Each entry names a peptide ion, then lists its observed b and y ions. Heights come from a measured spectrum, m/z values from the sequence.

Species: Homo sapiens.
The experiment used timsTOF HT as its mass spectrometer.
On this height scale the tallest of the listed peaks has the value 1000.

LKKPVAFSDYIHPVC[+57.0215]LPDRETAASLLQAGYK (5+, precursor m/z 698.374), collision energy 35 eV
```
  {310.176, 458} [y2]
  {367.198, 583} [y3]
  {370.281, 500} [b3]
  {438.235, 242} [y4]
  {566.293, 908} [y5]
  {631.861, 908} [b11^2+]
  {679.377, 500} [y6]
  {700.390, 417} [b12^2+]
  {784.508, 333} [b7]
  {792.461, 475} [y7]
  {810.423, 1000} [y15^2+]
  {946.980, 242} [y17^2+]
  {996.515, 525} [y18^2+]
  {1045.041, 842} [y19^2+]
  {1113.570, 300} [y20^2+]
  {1149.630, 350} [b10]
```

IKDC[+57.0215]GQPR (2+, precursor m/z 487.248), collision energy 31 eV
```
  {400.230, 293} [y3]
  {457.252, 356} [y4]
  {517.244, 267} [b4]
  {617.282, 1000} [y5]
  {732.309, 340} [y6]
  {860.404, 304} [y7]
```

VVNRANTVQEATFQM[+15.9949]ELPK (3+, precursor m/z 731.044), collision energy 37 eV
```
  {378.212, 436} [b7^2+]
  {486.292, 600} [y4]
  {491.775, 1000} [b9^2+]
  {505.255, 564} [y8^2+]
  {540.325, 329} [b5]
  {556.296, 443} [b10^2+]
  {633.328, 686} [y5]
  {642.339, 443} [b12^2+]
  {654.368, 300} [b6]
  {755.416, 264} [b7]
  {761.386, 300} [y6]
  {854.484, 243} [b8]
  {982.543, 314} [b9]
  {1009.502, 207} [y8]
  {1080.539, 300} [y9]
  {1111.585, 314} [b10]
  {1182.623, 443} [b11]
```

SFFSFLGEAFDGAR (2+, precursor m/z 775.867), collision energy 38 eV
```
  {235.108, 307} [b2]
  {303.178, 427} [y3]
  {382.176, 462} [b3]
  {418.204, 241} [y4]
  {469.208, 244} [b4]
  {565.273, 152} [y5]
  {616.277, 157} [b5]
  {636.310, 442} [y6]
  {729.361, 135} [b6]
  {765.353, 409} [y7]
  {786.382, 122} [b7]
  {822.374, 1000} [y8]
  {915.425, 157} [b8]
  {935.458, 771} [y9]
  {986.462, 142} [b9]
  {1082.526, 188} [y10]
  {1169.559, 234} [y11]
  {1305.579, 79} [b12]
  {1316.627, 107} [y12]
```

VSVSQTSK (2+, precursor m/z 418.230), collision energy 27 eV
```
  {234.145, 279} [y2]
  {335.193, 403} [y3]
  {463.251, 258} [y4]
  {501.267, 221} [b5]
  {550.283, 681} [y5]
  {649.352, 1000} [y6]
  {736.384, 987} [y7]
```

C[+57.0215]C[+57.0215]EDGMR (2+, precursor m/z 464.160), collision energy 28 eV
```
  {363.181, 899} [y3]
  {450.111, 339} [b3]
  {478.208, 1000} [y4]
  {607.250, 312} [y5]
  {622.160, 440} [b5]
  {753.200, 367} [b6]
  {767.281, 688} [y6]
```

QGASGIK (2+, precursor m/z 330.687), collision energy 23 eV
```
  {257.124, 74} [b3]
  {260.197, 81} [y2]
  {317.218, 199} [y3]
  {344.156, 56} [b4]
  {401.178, 40} [b5]
  {404.250, 1000} [y4]
  {475.287, 380} [y5]
  {514.262, 80} [b6]
  {532.309, 698} [y6]
```

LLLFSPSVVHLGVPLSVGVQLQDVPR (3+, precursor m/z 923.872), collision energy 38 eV
```
  {227.175, 621} [b2]
  {272.172, 336} [y2]
  {340.259, 708} [b3]
  {371.240, 307} [y3]
  {477.772, 281} [y8^2+]
  {486.267, 398} [y4]
  {487.328, 391} [b4]
  {506.283, 252} [y9^2+]
  {547.324, 310} [b10^2+]
  {555.817, 401} [y10^2+]
  {574.360, 328} [b5]
  {599.333, 248} [y11^2+]
  {603.866, 299} [b11^2+]
  {614.326, 106} [y5]
  {632.377, 296} [b12^2+]
  {681.911, 365} [b13^2+]
  {704.401, 1000} [y13^2+]
  {727.410, 310} [y6]
  {730.437, 263} [b14^2+]
  {758.445, 164} [b7]
  {786.979, 226} [b15^2+]
  {830.495, 255} [b16^2+]
  {838.988, 157} [y16^2+]
  {855.468, 285} [y7]
  {880.029, 628} [b17^2+]
  {907.518, 219} [y17^2+]
  {908.540, 299} [b18^2+]
  {954.537, 274} [y8]
  {957.052, 248} [y18^2+]
  {958.074, 314} [b19^2+]
  {1006.586, 179} [y19^2+]
  {1011.558, 664} [y9]
  {1022.104, 234} [b20^2+]
  {1050.102, 376} [y20^2+]
  {1078.646, 168} [b21^2+]
  {1093.641, 182} [b10]
  {1098.629, 365} [y21^2+]
  {1110.627, 95} [y10]
  {1142.145, 726} [y22^2+]
  {1142.675, 212} [b22^2+]
  {1197.659, 445} [y11]
  {1200.188, 128} [b23^2+]
  {1215.679, 613} [y23^2+]
  {1249.723, 307} [b24^2+]
  {1263.746, 135} [b12]
  {1272.221, 409} [y24^2+]
  {1310.743, 142} [y12]
  {1328.763, 161} [y25^2+]
  {1362.814, 168} [b13]
  {1407.795, 365} [y13]
```

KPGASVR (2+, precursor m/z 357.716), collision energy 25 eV
```
  {283.176, 180} [b3]
  {361.219, 130} [y3]
  {432.257, 405} [y4]
  {489.278, 1000} [y5]
  {540.314, 155} [b6]
  {586.331, 934} [y6]
```

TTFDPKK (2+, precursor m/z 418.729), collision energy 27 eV
```
  {275.208, 150} [y2]
  {350.171, 32} [b3]
  {372.261, 1000} [y3]
  {465.198, 29} [b4]
  {487.287, 192} [y4]
  {634.356, 760} [y5]
  {690.346, 32} [b6]
  {735.404, 338} [y6]
```